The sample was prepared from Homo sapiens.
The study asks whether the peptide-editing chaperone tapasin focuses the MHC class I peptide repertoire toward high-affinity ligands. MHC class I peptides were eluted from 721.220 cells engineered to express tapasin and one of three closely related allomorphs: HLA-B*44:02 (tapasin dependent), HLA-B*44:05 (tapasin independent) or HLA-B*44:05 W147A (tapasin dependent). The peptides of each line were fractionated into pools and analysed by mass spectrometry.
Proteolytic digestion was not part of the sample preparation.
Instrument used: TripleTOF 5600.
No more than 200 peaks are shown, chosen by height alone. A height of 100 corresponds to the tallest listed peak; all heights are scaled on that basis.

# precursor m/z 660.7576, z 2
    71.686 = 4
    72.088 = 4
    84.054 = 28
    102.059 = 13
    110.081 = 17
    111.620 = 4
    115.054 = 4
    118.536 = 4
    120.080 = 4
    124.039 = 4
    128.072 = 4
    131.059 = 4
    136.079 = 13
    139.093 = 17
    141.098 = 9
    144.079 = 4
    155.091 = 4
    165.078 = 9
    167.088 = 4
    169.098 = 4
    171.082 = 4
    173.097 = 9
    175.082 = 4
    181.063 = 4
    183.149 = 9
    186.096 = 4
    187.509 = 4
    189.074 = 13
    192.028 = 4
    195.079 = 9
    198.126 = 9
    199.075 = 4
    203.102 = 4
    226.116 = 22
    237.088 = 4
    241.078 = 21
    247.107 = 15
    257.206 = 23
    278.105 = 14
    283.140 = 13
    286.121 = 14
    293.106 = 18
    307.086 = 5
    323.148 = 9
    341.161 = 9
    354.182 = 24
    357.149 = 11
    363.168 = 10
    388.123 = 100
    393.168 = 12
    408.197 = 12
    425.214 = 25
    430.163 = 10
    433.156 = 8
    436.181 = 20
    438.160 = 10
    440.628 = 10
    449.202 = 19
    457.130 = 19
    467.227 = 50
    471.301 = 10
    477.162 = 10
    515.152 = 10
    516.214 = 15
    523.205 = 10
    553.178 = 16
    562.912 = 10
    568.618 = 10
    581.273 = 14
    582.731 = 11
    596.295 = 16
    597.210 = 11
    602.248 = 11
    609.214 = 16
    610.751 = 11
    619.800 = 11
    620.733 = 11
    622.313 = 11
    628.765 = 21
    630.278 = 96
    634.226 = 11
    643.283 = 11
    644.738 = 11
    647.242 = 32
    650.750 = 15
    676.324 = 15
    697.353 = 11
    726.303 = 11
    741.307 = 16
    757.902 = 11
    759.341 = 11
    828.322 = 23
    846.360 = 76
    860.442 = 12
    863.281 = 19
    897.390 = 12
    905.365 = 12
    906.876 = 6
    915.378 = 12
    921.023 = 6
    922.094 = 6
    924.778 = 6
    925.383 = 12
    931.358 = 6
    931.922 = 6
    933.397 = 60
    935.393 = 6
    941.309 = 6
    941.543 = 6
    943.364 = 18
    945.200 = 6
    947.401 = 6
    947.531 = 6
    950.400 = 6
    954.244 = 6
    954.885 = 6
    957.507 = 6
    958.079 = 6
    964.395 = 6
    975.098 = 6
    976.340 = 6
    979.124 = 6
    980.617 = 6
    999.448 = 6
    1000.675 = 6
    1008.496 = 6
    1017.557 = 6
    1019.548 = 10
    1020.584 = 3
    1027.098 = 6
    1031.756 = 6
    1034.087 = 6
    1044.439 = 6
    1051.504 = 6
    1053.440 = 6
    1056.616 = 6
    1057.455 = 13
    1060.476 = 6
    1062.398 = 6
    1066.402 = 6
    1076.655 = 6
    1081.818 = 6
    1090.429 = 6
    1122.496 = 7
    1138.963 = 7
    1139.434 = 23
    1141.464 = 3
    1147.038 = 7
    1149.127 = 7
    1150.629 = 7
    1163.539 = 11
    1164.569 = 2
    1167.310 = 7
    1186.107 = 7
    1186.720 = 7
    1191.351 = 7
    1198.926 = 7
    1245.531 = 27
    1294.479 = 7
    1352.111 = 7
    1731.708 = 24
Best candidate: (pyro)-QEM(ox)SSEYREY (firm)
Mods: cyclisation to pyroglutamate on the N-terminus and oxidation on M3
Molecular formula: C55H77N13O23S
Monoisotopic mass: 1319.4976 Da
Precursor error: +2.3 ppm
Share of listed intensity explained: 26%
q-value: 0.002
Observed mass: 1319.501 Da
Stretches of unproven order: Q1-E2, R8-E9
Assigned peaks:
b3: 388.123
y4: 630.278
y6: 846.360
y7: 933.397
y3: 467.227
b9: 1139.434
b2: 241.078
b4-H2O: 457.130
y5-H2O: 741.307
imm. Y: 136.079
y7-H2O: 915.378
y5: 759.341